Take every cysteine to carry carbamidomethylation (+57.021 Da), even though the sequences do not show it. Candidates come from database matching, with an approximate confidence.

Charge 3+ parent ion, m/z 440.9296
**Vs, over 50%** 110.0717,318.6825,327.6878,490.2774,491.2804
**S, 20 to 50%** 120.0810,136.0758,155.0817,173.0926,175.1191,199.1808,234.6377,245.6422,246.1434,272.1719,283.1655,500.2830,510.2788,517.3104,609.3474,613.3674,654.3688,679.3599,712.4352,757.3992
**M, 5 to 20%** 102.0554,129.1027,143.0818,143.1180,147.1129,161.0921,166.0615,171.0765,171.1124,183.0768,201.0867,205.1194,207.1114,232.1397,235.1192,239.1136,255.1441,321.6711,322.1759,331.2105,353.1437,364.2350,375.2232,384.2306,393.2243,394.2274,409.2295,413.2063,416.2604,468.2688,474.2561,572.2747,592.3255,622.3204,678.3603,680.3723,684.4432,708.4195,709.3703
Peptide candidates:
1. TREILVVTHPR 99%
Elemental formula: C58H101N19O16 | Share of listed intensity explained: 27% | Bond coverage: 7 of 10 | Taxon: Frankia alni | Stretches of unproven order: T1-I4
Marked peaks: 175.1191: y1; 272.1719: y2; 409.2295: y3; 205.1194: y3 2+; 510.2788: y4; 609.3474: y5; 708.4195: y6; 500.2830: b4; 613.3674: b5; 712.4352: b6; 255.1441: y2-NH3; 592.3255: y5-NH3; 684.4432: a6; 102.0554: imm(E); 110.0717: imm(H)

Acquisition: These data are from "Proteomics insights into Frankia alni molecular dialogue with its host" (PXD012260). This one is from Frankia alni ACN14a. Sample details: strain: ACN14a. The digestion used trypsin. Instrument: Q Exactive.